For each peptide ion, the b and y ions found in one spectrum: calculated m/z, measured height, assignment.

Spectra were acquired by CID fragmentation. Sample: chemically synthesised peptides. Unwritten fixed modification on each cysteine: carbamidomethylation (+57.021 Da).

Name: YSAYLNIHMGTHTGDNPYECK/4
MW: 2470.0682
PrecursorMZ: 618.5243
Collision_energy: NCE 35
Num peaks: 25
251.103 5 b2
307.143 1 y2
542.224 3 y9++
547.260 1 b9++
549.561 1 y14+++
554.584 2 b15+++
587.256 1 y15+++
598.287 1 b5
599.249 1 y4
610.754 4 y10++
624.949 1 b17+++
662.965 12 y17+++
689.788 1 y12++
694.824 2 b12++
696.302 1 y5
712.330 1 b6
717.319 22 y18+++
740.998 100 y19+++
755.308 2 y13++
770.009 38 y20+++
773.859 10 b14++
810.345 1 y6
823.838 3 y14++
880.380 1 y15++
937.401 3 y16++

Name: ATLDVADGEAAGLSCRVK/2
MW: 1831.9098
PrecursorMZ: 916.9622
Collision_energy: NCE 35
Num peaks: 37
401.203 8 b4
402.282 3 y3
481.266 3 y9++
500.271 8 b5
545.787 1 y10++
562.313 5 y4
571.309 4 b6
574.298 8 y11++
631.812 5 y12++
649.345 22 y5
667.330 6 y13++
686.336 15 b7
716.864 41 y14++
743.357 1 b8
762.429 9 y6
774.378 13 y15++
794.375 1 b16++
819.451 30 y7
830.920 11 y16++
843.909 4 b17++
872.400 20 b9
881.444 5 y17++
890.488 24 y8
943.437 4 b10
961.525 25 y9
1014.474 3 b11
1071.495 3 b12
1090.567 6 y10
1147.589 100 y11
1184.579 3 b13
1262.616 20 y12
1271.611 1 b14
1333.653 29 y13
1432.721 4 y14
1547.748 3 y15
1587.743 3 b16
1686.812 3 b17

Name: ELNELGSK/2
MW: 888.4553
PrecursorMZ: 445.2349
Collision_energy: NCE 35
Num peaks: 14
147.113 3 y1
234.145 17 y2
243.134 9 b2
291.166 100 y3
324.172 11 y6++
357.177 9 b3
380.714 3 y7++
404.250 69 y4
486.219 2 b4
533.293 17 y5
599.304 2 b5
647.336 23 y6
656.325 1 b6
743.357 1 b7